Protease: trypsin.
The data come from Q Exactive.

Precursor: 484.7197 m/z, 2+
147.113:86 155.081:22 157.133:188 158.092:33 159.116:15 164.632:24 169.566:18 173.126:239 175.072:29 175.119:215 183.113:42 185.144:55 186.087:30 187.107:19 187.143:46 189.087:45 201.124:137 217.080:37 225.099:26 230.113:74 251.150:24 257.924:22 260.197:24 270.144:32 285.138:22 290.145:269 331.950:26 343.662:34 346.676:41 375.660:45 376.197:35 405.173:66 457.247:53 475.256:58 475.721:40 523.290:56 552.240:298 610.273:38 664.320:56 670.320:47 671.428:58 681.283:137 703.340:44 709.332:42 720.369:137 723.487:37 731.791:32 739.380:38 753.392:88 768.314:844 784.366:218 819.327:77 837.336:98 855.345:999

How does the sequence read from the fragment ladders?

Neutral precursor mass: 967.425 Da, from m/z 484.7197 at charge 2+.

We read the y series from the C-terminus, starting from water plus a proton (19.018):
y1 175.119: +156.101 = R
y2 290.145: +115.026 = D
y3 405.173: +115.028 = D
y4 552.240: +147.067 = F
y5 681.283: +129.043 = E
y6 768.314: +87.031 = S
y7 855.345: +87.031 = S
Whole peptide (MH+) minus the last y ion: 113.09 = L/I

Peptide match ISSEFDDR; calc. mass 967.425 Da. The mass differences alone cannot distinguish L from I.

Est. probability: 99%
Fragment matches: y_1 at 175.119, y_2 at 290.145, y_3 at 405.173, y_4 at 552.240, y_5 at 681.283, y_6 at 768.314, y_7 at 855.345, b_2 at 201.124, y_1-NH3 at 158.092, y_6-H2O++ at 375.660, y_7-H2O at 837.336, b_2-H2O at 183.113, b_3-H2O at 270.144, a_2 at 173.126, SS internal at 175.072, SE-CO internal at 189.087, SE internal at 217.080